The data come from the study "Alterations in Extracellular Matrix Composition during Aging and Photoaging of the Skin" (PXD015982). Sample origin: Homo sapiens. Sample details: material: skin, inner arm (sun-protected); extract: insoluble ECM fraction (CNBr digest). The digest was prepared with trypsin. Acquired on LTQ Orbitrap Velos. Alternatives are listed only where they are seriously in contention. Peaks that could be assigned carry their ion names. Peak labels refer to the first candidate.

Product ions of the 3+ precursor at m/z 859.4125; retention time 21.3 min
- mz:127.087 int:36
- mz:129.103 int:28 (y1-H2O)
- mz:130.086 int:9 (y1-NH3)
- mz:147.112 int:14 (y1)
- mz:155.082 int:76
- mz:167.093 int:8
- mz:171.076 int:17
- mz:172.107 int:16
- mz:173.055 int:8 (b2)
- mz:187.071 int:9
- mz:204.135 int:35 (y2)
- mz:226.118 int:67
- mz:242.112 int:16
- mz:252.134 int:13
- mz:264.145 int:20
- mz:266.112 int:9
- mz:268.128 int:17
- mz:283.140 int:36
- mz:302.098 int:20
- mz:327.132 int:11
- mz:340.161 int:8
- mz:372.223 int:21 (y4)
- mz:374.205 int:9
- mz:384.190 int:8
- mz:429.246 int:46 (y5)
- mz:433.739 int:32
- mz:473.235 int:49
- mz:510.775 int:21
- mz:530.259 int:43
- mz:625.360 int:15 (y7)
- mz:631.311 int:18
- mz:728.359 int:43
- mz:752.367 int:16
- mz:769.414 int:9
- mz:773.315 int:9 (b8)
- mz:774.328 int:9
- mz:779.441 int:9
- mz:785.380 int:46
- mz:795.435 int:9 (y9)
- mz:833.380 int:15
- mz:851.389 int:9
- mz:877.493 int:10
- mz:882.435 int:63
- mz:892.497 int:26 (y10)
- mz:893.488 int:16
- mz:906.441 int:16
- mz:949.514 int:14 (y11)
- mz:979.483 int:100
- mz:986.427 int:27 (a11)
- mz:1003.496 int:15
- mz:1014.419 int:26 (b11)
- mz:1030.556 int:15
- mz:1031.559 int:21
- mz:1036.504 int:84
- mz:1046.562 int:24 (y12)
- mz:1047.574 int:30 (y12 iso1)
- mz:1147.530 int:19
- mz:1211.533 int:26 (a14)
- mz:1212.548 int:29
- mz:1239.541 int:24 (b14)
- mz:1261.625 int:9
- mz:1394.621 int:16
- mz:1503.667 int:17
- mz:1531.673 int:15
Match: GDRGENGSP(ox)GAPGAPGHPGPP(ox)GPVGPAGK
Confidence: speculative, 35%
Other possibilities: something unlisted [fair, 65%]
Measured neutral mass: 2575.216 Da